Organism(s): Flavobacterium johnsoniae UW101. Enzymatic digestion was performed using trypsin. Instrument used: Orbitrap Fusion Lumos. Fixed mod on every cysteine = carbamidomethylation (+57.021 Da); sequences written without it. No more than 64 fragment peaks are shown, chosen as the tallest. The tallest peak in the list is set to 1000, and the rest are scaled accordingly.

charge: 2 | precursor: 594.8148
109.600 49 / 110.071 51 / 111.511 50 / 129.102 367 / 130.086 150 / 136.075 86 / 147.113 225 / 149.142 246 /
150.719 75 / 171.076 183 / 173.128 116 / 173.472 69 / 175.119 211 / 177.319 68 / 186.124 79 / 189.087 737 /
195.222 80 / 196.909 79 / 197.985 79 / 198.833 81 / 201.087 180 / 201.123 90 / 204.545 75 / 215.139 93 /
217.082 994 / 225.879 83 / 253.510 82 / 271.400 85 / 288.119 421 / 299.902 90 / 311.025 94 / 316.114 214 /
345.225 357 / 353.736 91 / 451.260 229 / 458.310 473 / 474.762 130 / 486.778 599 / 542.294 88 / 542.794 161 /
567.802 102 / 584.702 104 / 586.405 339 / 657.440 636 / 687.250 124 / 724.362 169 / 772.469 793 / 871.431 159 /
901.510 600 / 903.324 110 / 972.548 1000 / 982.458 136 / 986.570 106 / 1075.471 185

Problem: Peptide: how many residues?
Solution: 11 residues long.

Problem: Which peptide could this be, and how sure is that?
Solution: SEAEDAKIGIR
Estimated confidence: secure

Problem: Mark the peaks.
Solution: 175.119 is y1, 345.225 is y3, 458.310 is y4, 586.405 is y5, 657.440 is y6, 772.469 is y7, 901.510 is y8, 451.260 is y8++, 972.548 is y9, 486.778 is y9++, 217.082 is b2, 288.119 is b3, 542.294 is y10-H2O++, 189.087 is a2, 201.087 is EA internal, 316.114 is AED internal

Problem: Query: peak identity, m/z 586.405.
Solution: The ion at m/z 586.405 is y5, corresponding to the last 5 residues (KIGIR), charge 1+.

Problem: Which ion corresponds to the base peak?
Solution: m/z 972.548 is identified as y9, representing the last 9 residues (AEDAKIGIR), charge 1+.